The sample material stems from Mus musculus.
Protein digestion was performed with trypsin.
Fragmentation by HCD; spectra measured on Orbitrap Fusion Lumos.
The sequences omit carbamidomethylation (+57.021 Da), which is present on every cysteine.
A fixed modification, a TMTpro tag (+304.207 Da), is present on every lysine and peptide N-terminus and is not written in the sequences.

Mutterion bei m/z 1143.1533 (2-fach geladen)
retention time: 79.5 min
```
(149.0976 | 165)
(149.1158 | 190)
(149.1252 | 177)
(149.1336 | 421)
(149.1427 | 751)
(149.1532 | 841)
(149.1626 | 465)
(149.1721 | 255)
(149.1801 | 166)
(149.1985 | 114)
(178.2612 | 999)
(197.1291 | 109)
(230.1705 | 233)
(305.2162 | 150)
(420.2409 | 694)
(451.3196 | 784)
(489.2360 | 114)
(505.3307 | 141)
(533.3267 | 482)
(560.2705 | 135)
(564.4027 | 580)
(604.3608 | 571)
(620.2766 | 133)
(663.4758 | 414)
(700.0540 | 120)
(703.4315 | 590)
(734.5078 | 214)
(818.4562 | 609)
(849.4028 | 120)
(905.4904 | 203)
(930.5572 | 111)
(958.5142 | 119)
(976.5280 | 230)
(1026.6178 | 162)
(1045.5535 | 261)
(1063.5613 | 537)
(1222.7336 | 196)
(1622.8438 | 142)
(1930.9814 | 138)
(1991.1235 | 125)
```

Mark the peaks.
197.1291 is internal PV; 305.2162 is whole tag; 420.2409 is b(1); 451.3196 is y(1); 489.2360 is internal PVYQ(+0.98); 505.3307 is a(2); 533.3267 is b(2); 560.2705 is internal PVYQ(+0.98)A; 564.4027 is y(2); 604.3608 is b(3); 663.4758 is y(3); 703.4315 is b(4); 734.5078 is y(4); 818.4562 is b(5); 905.4904 is b(6); 958.5142 is b(7)-H2O; 976.5280 is b(7); 1026.6178 is y(6); 1045.5535 is b(8)-H2O; 1063.5613 is b(8); 1222.7336 is y(8)

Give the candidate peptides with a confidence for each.
DLAVDSASPVYQ(+0.98)AVIK
Probability: 0.98
Not ruled out: none close

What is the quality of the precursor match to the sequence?
The calculated m/z equals 1143.1479; accordingly, the error equals +4.8 ppm.

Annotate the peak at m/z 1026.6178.
m/z 1026.6178 = y(6); the last 6 residues (YQAVIK), charge 1+.

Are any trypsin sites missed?
Zero.